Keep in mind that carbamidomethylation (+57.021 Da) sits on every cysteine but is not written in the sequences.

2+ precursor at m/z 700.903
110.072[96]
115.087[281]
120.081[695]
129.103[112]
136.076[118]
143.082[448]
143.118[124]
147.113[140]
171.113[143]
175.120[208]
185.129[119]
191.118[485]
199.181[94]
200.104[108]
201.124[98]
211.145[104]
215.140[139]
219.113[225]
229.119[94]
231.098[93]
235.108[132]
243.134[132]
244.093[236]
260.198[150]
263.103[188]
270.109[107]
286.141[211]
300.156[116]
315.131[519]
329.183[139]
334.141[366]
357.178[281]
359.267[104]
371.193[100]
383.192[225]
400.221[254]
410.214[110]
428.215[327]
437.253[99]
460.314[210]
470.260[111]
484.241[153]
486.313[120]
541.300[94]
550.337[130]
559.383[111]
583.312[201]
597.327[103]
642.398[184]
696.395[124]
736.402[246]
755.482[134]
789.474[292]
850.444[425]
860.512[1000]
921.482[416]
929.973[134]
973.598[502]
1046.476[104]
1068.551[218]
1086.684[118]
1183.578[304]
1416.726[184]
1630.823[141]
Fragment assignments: 147.113 is y1; 229.119 is b2; 286.141 is b3; 357.178 is b4; 470.260 is b5; 129.103 is y1-H2O; 201.124 is a2; 329.183 is a4
Potential peptides: {"LDGALVLDKDITK": "90%"}
Mods: none; Theoretical neutral mass: 1399.7922 Da; Explained intensity: 9%; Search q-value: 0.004

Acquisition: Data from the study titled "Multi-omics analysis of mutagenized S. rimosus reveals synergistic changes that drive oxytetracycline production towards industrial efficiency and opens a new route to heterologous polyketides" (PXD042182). Sample from Streptomyces rimosus subsp. rimosus. Sample conditions: material: cells. Digestion of the proteins employed trypsin. Instrument: Q Exactive HF. The software merged each recognised isotope cluster into one peak at charge 1.